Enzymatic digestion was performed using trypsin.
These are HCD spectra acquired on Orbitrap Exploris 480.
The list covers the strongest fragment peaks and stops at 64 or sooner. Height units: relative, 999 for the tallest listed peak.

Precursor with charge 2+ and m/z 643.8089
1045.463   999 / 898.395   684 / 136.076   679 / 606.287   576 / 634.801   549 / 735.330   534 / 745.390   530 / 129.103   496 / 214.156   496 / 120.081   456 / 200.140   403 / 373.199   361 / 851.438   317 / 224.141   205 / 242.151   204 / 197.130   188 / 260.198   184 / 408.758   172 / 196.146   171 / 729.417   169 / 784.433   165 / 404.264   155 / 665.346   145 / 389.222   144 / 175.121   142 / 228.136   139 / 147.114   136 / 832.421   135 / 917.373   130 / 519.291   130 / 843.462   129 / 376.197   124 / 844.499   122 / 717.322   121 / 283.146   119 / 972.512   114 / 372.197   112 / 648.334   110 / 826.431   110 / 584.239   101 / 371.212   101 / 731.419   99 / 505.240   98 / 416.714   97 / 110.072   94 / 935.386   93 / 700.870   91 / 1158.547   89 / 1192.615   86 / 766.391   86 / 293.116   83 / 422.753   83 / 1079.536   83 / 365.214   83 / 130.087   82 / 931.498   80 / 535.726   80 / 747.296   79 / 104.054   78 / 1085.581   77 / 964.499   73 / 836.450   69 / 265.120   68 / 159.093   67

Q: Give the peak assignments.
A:
m/z 175.121: y1 +R
m/z 376.197: y3 +SN
m/z 505.240: y4 +E
m/z 606.287: y5 +T
m/z 735.330: y6 +E
m/z 898.395: y7 +Y
m/z 1045.463: y8 +F
m/z 1158.547: y9 +L
m/z 242.151: b2 +QL
m/z 389.222: b3 +F
m/z 717.322: y6-H2O
m/z 224.141: b2-H2O
m/z 371.212: b3-H2O
m/z 372.197: b3-NH3
m/z 214.156: a2
m/z 634.801: precursor-H2O++
m/z 265.120: internal YE-CO
m/z 293.116: internal YE
m/z 120.081: immonium F
m/z 136.076: immonium Y

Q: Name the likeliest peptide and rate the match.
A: QLFYETESNR (prob. 0.99)
Another precursor seems to contribute: MEWHYTSYSPEDTRK/3 at m/z 643.96, with y1 147.114, y3 404.264, y4 519.291, y5 648.334, y6 745.390, b5 747.296, y7 832.421